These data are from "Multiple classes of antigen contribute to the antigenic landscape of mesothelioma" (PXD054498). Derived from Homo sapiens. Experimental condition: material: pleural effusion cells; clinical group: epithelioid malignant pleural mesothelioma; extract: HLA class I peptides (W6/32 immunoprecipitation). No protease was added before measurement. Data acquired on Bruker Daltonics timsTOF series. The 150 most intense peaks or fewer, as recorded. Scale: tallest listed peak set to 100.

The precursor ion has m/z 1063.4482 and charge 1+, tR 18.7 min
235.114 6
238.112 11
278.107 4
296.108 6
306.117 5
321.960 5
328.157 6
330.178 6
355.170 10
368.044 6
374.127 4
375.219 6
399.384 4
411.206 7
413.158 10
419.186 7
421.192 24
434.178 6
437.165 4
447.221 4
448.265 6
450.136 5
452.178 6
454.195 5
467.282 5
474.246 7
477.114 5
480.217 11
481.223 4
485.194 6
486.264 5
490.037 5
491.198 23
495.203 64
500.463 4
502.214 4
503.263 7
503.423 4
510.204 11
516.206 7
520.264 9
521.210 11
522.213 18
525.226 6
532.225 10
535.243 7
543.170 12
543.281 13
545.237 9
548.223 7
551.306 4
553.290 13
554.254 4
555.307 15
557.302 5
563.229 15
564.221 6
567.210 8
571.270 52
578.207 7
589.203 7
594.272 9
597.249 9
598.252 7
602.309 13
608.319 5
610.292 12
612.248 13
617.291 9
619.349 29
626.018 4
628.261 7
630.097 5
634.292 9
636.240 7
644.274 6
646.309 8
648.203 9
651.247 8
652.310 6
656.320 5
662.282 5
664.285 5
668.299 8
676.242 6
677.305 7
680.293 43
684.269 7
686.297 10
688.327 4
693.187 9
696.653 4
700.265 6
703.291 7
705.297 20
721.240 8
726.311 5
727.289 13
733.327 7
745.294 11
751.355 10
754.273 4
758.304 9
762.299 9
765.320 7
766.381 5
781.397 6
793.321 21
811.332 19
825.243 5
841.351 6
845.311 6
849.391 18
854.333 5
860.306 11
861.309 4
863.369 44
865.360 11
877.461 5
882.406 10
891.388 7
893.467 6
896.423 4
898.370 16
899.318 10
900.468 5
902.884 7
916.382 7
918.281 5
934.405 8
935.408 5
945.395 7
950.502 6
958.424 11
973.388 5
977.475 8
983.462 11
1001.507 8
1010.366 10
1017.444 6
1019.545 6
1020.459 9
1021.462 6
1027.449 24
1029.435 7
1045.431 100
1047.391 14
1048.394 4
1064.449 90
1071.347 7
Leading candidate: EATGPSHMSF [confident, 99%]
Mods: none
Elemental formula: C45H66N12O16S
Calculated monoisotopic mass: 1062.4440 Da
Intensity explained: 20%
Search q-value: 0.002
Protein: Endoplasmic reticulum metallopeptidase 1 (ERMP1, Q7Z2K6)
Protein positions: 793-802
Protein's organism: Homo sapiens
Measured neutral mass: 1062.441 Da
Residues the ladder does not order: P5-S6
Fragment assignments:
- precursor-H2O, 1045.431
- y(8), 863.369
- b(7), 680.293
- b(8)-H2O, 793.321
- y(6), 705.297
- b(8), 811.332
- b(9), 898.370
- y(4), 521.210
- y(7), 762.299
- y(9), 934.405
- y(9)-H2O, 916.382
- b(6)-H2O, 525.226
- y(9) isotope, 935.408
- b(7)-H2O, 662.282